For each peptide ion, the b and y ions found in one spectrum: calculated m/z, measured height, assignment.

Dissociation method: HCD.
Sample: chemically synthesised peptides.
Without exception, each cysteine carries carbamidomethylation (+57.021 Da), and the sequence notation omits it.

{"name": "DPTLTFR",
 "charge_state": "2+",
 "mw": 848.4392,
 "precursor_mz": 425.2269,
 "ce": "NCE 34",
 "peak_list": [[175.119,67,"y1"],[213.087,24,"b2"],[314.135,13,"b3"],[322.187,19,"y2"],[367.713,9,"y6++"],[423.235,87,"y3"],[536.319,69,"y4"],[637.367,100,"y5"],[734.420,4,"y6"]]}

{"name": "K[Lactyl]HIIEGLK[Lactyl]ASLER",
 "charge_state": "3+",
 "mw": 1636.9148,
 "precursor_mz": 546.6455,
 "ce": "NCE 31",
 "peak_list": [[175.119,28,"y1"],[209.126,1,"y3++"],[252.642,1,"y4++"],[288.161,3,"y5++"],[304.162,4,"y2"],[338.182,21,"b2"],[347.200,2,"b5++"],[375.711,3,"b6++"],[388.219,19,"y6++"],[417.246,12,"y3"],[444.761,2,"y7++"],[451.266,20,"b3"],[504.278,56,"y4"],[532.311,10,"b8++"],[537.793,2,"y9++"],[564.350,12,"b4"],[567.830,1,"b9++"],[575.315,100,"y5"],[594.335,1,"y10++"],[611.346,1,"b10++"],[693.393,8,"b5"],[732.409,5,"b12++"],[750.414,55,"b6"],[775.431,36,"y6"],[863.499,24,"b7"],[888.515,1,"y7"],[945.536,1,"y8"],[1063.615,3,"b8"],[1134.652,1,"b9"]]}

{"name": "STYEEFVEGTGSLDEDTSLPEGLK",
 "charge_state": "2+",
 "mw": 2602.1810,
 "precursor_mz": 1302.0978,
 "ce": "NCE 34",
 "peak_list": [[147.113,4,"y1"],[189.087,3,"b2"],[317.218,16,"y3"],[446.261,4,"y4"],[481.193,7,"b4"],[543.314,100,"y5"],[610.235,12,"b5"],[656.398,11,"y6"],[743.430,8,"y7"],[757.304,5,"b6"],[844.477,10,"y8"],[959.504,7,"y9"],[1088.547,8,"y10"],[1203.574,6,"y11"],[1403.690,4,"y13"],[1460.712,12,"y14"],[1561.759,5,"y15"],[1618.781,12,"y16"],[1747.823,7,"y17"]]}

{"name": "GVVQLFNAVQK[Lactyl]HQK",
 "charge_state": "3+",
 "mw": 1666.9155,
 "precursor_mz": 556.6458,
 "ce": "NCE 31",
 "peak_list": [[147.113,5,"y1"],[157.097,100,"b2"],[256.166,7,"b3"],[275.171,8,"y2"],[412.230,33,"y3"],[455.759,17,"y7++"],[497.308,1,"b5"],[512.780,8,"y8++"],[586.315,61,"y9++"],[612.346,29,"y4"],[642.857,54,"y10++"],[706.886,12,"y11++"],[740.405,40,"y5"],[756.420,20,"y12++"],[761.412,7,"b13++"],[829.457,3,"b8"],[839.473,41,"y6"],[910.510,26,"y7"],[1024.553,56,"y8"],[1056.584,1,"b10"],[1171.622,23,"y9"],[1284.706,7,"y10"]]}

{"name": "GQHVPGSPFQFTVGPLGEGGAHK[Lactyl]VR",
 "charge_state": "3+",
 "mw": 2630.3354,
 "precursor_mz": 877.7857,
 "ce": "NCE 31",
 "peak_list": [[175.119,16,"y1"],[186.087,2,"b2"],[274.187,6,"y2"],[306.185,2,"y4++"],[323.146,100,"b3"],[332.164,1,"b7++"],[341.703,1,"y5++"],[370.214,1,"y6++"],[380.690,2,"b8++"],[398.725,4,"y7++"],[422.215,58,"b4"],[454.225,10,"b9++"],[463.246,4,"y8++"],[474.303,9,"y3"],[491.757,14,"y9++"],[518.254,6,"b10++"],[519.267,4,"b5"],[548.299,6,"y10++"],[576.289,3,"b6"],[591.788,6,"b11++"],[596.825,23,"y11++"],[611.362,7,"y4"],[625.336,24,"y12++"],[642.312,3,"b12++"],[663.321,7,"b7"],[674.870,5,"y13++"],[682.399,2,"y5"],[691.846,1,"b13++"],[720.357,3,"b14++"],[725.394,4,"y14++"],[739.421,4,"y6"],[760.374,1,"b8"],[796.442,27,"y7"],[862.958,1,"y16++"],[907.442,4,"b9"],[918.457,1,"b18++"],[925.485,9,"y8"],[936.492,16,"y17++"],[946.968,1,"b19++"],[982.506,38,"y9"],[985.018,8,"y18++"],[1028.534,3,"y19++"],[1035.501,8,"b10"],[1057.045,5,"y20++"],[1079.527,1,"b22++"],[1095.591,11,"y10"],[1105.571,45,"y21++"],[1155.105,4,"y22++"],[1179.585,4,"b23++"],[1182.569,7,"b11"],[1192.643,36,"y11"],[1223.635,3,"y23++"],[1249.665,59,"y12"],[1283.617,2,"b12"],[1348.733,15,"y13"],[1382.685,4,"b13"],[1439.707,5,"b14"],[1449.781,9,"y14"],[1596.849,5,"y15"],[1724.908,1,"y16"],[1871.976,1,"y17"]]}

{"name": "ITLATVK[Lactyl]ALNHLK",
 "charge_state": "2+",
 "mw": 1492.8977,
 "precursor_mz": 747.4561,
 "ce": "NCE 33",
 "peak_list": [[147.113,33,"y1"],[215.139,74,"b2"],[260.197,13,"y2"],[328.223,14,"b3"],[397.256,22,"y3"],[399.260,15,"b4"],[497.806,16,"y8++"],[511.299,32,"y4"],[548.330,9,"y9++"],[583.848,21,"y10++"],[624.383,21,"y5"],[640.390,19,"y11++"],[695.420,68,"y6"],[895.536,84,"y7"],[994.604,51,"y8"],[1095.652,100,"y9"],[1166.689,77,"y10"],[1279.773,40,"y11"]]}

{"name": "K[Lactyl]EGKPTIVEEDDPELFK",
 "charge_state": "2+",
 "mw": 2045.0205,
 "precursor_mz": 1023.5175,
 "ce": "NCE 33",
 "peak_list": [[147.113,23,"y1"],[294.181,35,"y2"],[330.166,100,"b2"],[387.187,26,"b3"],[407.265,17,"y3"],[515.282,36,"b4"],[633.361,99,"y5"],[748.388,9,"y6"],[826.467,19,"b7"],[925.535,15,"b8"],[1054.578,10,"b9"],[1183.620,9,"b10"],[1220.568,19,"y10"],[1413.674,39,"b12"],[1531.753,62,"y13"],[1716.869,17,"y15"]]}

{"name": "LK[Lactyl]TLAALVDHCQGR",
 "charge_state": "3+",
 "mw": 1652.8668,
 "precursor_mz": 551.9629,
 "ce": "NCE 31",
 "peak_list": [[175.119,40,"y1"],[208.131,2,"b3++"],[232.140,14,"y2"],[300.192,100,"b5++"],[314.207,43,"b2"],[415.255,13,"b3"],[499.300,1,"b9++"],[599.376,5,"b5"],[670.413,8,"b6"],[783.497,2,"b7"],[871.384,1,"y7"]]}

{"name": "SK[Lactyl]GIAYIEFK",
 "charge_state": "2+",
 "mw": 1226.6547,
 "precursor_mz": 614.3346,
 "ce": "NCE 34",
 "peak_list": [[147.113,13,"y1"],[288.155,22,"b2"],[294.181,16,"y2"],[345.177,24,"b3"],[423.224,12,"y3"],[529.298,100,"b5"],[536.308,11,"y4"],[699.371,7,"y5"],[770.408,23,"y6"],[883.492,5,"y7"],[940.514,53,"y8"]]}

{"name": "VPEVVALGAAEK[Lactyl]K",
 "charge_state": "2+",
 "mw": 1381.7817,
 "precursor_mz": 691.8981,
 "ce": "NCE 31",
 "peak_list": [[147.113,21,"y1"],[197.128,53,"b2"],[326.171,100,"b3"],[338.187,7,"y6++"],[347.229,22,"y2"],[425.239,54,"b4"],[476.271,2,"y3"],[524.308,9,"b5"],[547.309,6,"y4"],[595.345,8,"b6"],[618.346,7,"y5"],[642.364,46,"y12++"],[675.367,42,"y6"],[708.429,2,"b7"],[788.451,30,"y7"],[859.488,59,"y8"],[958.557,35,"y9"],[1057.625,20,"y10"],[1186.668,18,"y11"],[1283.721,2,"y12"]]}

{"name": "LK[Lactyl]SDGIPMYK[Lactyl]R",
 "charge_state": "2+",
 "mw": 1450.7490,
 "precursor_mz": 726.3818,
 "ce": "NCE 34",
 "peak_list": [[175.119,18,"y1"],[314.207,19,"b2"],[375.235,4,"y2"],[401.239,6,"b3"],[538.298,4,"y3"],[573.288,3,"b5"],[669.339,2,"y4"],[766.392,100,"y5"],[879.476,4,"y6"],[936.497,37,"y7"],[1051.524,12,"y8"],[1138.556,84,"y9"],[1338.672,2,"y10"]]}

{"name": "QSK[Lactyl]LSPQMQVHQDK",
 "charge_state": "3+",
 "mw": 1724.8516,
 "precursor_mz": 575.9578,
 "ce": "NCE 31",
 "peak_list": [[147.113,74,"y1"],[216.098,6,"b2"],[264.132,8,"y4++"],[390.198,20,"y3"],[416.214,14,"b3"],[421.224,5,"b7++"],[507.245,10,"y8++"],[527.257,26,"y4"],[529.298,2,"b4"],[555.772,100,"y9++"],[599.288,53,"y10++"],[616.330,4,"b5"],[626.326,32,"y5"],[655.830,17,"y11++"],[713.383,4,"b6"],[732.867,2,"b12++"],[754.384,26,"y6"],[790.380,20,"b13++"],[799.404,2,"y13++"],[841.441,7,"b7"],[885.425,35,"y7"],[972.482,1,"b8"],[1013.483,19,"y8"],[1110.536,14,"y9"],[1197.568,4,"y10"],[1199.609,1,"b10"]]}

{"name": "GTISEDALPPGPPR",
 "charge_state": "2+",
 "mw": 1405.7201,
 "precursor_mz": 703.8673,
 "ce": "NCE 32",
 "peak_list": [[175.119,23,"y1"],[272.160,5,"b3"],[359.193,3,"b4"],[367.221,2,"y7++"],[369.224,4,"y3"],[523.299,12,"y5"],[603.262,1,"b6"],[620.352,100,"y6"],[624.833,2,"y12++"],[674.299,5,"b7"],[733.436,11,"y7"],[787.383,2,"b8"],[804.473,4,"y8"],[884.436,2,"b9"],[919.500,14,"y9"],[1038.510,1,"b11"],[1048.542,4,"y10"],[1135.563,11,"b12"],[1135.574,11,"y11"],[1248.658,1,"y12"]]}

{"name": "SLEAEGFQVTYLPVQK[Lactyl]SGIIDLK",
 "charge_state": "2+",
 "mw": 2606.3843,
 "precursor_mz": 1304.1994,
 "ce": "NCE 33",
 "peak_list": [[147.113,10,"y1"],[201.123,17,"b2"],[260.197,18,"y2"],[330.166,18,"b3"],[375.224,13,"y3"],[401.203,8,"b4"],[488.308,12,"y4"],[530.246,7,"b5"],[587.267,9,"b6"],[601.392,4,"y5"],[658.413,17,"y6"],[734.336,8,"b7"],[745.445,29,"y7"],[862.394,8,"b8"],[945.562,18,"y8"],[961.463,8,"b9"],[1062.510,2,"b10"],[1073.620,11,"y9"],[1172.688,5,"y10"],[1225.573,3,"b11"],[1269.741,100,"y11"],[1382.825,27,"y12"],[1545.889,11,"y13"],[1646.936,20,"y14"],[1746.005,9,"y15"],[1874.063,3,"y16"]]}